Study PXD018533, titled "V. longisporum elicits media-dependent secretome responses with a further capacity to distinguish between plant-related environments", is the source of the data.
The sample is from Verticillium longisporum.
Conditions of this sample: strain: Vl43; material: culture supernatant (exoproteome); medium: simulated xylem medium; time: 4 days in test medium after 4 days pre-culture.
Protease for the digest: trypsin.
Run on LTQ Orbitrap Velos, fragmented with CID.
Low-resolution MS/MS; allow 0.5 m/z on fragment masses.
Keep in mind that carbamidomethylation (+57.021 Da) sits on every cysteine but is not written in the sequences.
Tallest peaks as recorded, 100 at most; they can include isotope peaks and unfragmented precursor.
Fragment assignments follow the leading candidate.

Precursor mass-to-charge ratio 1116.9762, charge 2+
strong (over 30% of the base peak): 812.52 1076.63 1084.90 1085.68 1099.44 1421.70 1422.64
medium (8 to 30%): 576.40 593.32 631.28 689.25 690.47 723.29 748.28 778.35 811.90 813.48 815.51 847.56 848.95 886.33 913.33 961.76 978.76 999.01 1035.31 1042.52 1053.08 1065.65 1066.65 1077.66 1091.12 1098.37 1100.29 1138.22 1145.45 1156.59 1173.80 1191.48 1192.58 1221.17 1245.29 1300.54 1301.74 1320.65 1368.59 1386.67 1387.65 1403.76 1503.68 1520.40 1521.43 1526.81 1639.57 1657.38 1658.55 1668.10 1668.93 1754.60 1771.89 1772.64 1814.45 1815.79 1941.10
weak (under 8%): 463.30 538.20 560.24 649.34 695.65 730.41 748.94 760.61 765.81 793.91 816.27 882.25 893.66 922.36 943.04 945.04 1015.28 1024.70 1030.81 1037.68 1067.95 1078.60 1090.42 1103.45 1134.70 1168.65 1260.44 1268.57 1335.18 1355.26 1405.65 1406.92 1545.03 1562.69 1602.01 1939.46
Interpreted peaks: 538.20 = a5; 576.40 = y4; 689.25 = y5; 812.52 = b7; 813.48 = b7 13C; 847.56 = y7; 913.33 = b8; 1015.28 = y17++; 1042.52 = b9; 1156.59 = b10; 1191.48 = y10; 1192.58 = y10 13C; 1320.65 = y11; 1368.59 = b12-H2O; 1386.67 = b12; 1387.65 = b12 13C; 1403.76 = y12-H2O; 1421.70 = y12; 1422.64 = y12 13C; 1503.68 = y13-NH3; 1771.89 = b16
Plausible peptides:
1. GM(+15.99)VDM(+15.99)FVTENDDGTLNWEK, 0.99
Precursor mass error: +1.2 ppm
Share of listed intensity explained: 31%
Cleavages seen: 9 of 18
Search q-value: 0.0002
Measured neutral mass: 2231.938 Da
Order not shown by the fragments: G1-M2, V3-V7, G13-T14, W17-K19